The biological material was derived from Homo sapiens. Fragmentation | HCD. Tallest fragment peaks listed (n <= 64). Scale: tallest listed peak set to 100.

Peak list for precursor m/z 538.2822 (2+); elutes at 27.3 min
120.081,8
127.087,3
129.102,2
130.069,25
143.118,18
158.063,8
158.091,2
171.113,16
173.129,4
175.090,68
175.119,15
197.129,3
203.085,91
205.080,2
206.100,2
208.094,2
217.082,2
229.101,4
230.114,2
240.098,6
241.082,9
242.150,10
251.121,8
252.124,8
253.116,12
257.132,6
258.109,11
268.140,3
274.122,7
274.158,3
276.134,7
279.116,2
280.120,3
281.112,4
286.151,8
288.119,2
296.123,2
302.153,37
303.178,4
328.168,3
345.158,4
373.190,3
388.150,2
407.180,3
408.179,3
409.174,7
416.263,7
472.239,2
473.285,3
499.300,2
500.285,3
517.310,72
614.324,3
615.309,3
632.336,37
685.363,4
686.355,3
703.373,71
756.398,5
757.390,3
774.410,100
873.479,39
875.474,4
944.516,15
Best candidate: MAVAADTLQR
Assignment confidence: 0.99
Chemical formula: C44H78N14O15S; Monoisotopic mass: 1074.5492 Da; Matched intensity: 79%; Cleavages seen: 9 of 9; Protein: Beta-Ala-His dipeptidase (CNDP1, Q96KN2); Taxon: Homo sapiens; Measured neutral mass: 1074.550 Da; Order taken from the database: none
Ions assigned:
120.081,8 unknown
127.087,3 unknown
129.102,2 unknown
130.069,25 unknown
143.118,18 int. AV-CO
158.063,8 unknown
158.091,2 y1-NH3
171.113,16 int. AV
173.129,4 unknown
175.090,68 a2
175.119,15 y1
197.129,3 unknown
203.085,91 b2
205.080,2 unknown
206.100,2 unknown
208.094,2 unknown
217.082,2 int. DT
229.101,4 unknown
230.114,2 unknown
240.098,6 unknown
241.082,9 unknown
242.150,10 int. LQ
251.121,8 unknown
252.124,8 unknown
253.116,12 unknown
257.132,6 unknown
258.109,11 int. AAD
268.140,3 unknown
274.122,7 unknown
274.158,3 a3
276.134,7 unknown
279.116,2 unknown
280.120,3 unknown
281.112,4 unknown
286.151,8 y2-NH3
288.119,2 int. ADT
296.123,2 unknown
302.153,37 b3
303.178,4 y2
328.168,3 unknown
345.158,4 unknown
373.190,3 b4
388.150,2 unknown
407.180,3 unknown
408.179,3 unknown
409.174,7 unknown
416.263,7 y3
472.239,2 unknown
473.285,3 unknown
499.300,2 y4-H2O
500.285,3 y4-NH3
517.310,72 y4
614.324,3 y5-H2O
615.309,3 y5-NH3
632.336,37 y5
685.363,4 y6-H2O
686.355,3 unknown
703.373,71 y6
756.398,5 y7-H2O
757.390,3 y7-NH3
774.410,100 y7
873.479,39 y8
875.474,4 unknown
944.516,15 y9